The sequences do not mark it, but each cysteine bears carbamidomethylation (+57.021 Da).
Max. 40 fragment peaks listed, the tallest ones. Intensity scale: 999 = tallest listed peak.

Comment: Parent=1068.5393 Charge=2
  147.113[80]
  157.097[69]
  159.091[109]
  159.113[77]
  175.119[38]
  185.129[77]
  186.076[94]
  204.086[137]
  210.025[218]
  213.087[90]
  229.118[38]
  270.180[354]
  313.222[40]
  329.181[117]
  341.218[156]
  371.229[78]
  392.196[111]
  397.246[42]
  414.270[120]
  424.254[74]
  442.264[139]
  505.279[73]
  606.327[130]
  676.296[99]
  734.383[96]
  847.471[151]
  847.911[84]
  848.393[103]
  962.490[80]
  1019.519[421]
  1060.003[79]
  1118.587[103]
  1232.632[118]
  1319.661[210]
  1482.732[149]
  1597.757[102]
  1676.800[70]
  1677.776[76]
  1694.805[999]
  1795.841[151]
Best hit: GVLATPDYSNVGDLQTLNMK - 0.99
Modified residues: none
Explained intensity: 82%
Source protein: Isocitric dehydrogenase subunit beta (Idh3b, Q9VD58)
Residues: 101-120
Organism: Drosophila melanogaster
Neutral mass: 2135.064 Da
Order not fixed by the main ion series: G1-V2, N18-M19
Peaks accounted for:
  147.113[80] = y1
  157.097[69] = b2
  159.091[109] = none
  159.113[77] = none
  175.119[38] = none
  185.129[77] = int LA
  186.076[94] = none
  204.086[137] = none
  210.025[218] = none
  213.087[90] = int PD
  229.118[38] = int DL
  270.180[354] = b3
  313.222[40] = a4
  329.181[117] = int TLN
  341.218[156] = b4
  371.229[78] = none
  392.196[111] = y3
  397.246[42] = none
  414.270[120] = a5
  424.254[74] = b5-H2O
  442.264[139] = b5
  505.279[73] = y4
  606.327[130] = y5
  676.296[99] = int PDYSNV
  734.383[96] = y6
  847.471[151] = y7
  847.911[84] = y15(2+)
  848.393[103] = none
  962.490[80] = y8
  1019.519[421] = y9
  1060.003[79] = none
  1118.587[103] = y10
  1232.632[118] = y11
  1319.661[210] = y12
  1482.732[149] = y13
  1597.757[102] = y14
  1676.800[70] = y15-H2O
  1677.776[76] = y15-NH3
  1694.805[999] = y15
  1795.841[151] = y16

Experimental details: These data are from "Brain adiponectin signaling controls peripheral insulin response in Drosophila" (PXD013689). The specimen is from Drosophila melanogaster. Co-immunoprecipitation mass spectrometry was used to find endogenous interactors of the Drosophila adiponectin receptor (AdipoR). Myc-tagged AdipoR was pulled down with anti-Myc beads from larvae that express it ubiquitously. Wild-type larvae and larvae expressing an unrelated Myc-tagged seven-pass membrane protein (Smo-myc) served as negative controls, and co-expression with human adiponectin served as a positive control, each in triplicate. Conditions of this sample: material: whole larvae lysate; extract: anti-Myc immunoprecipitation. Digestion protease: trypsin. These spectra were measured on Q Exactive.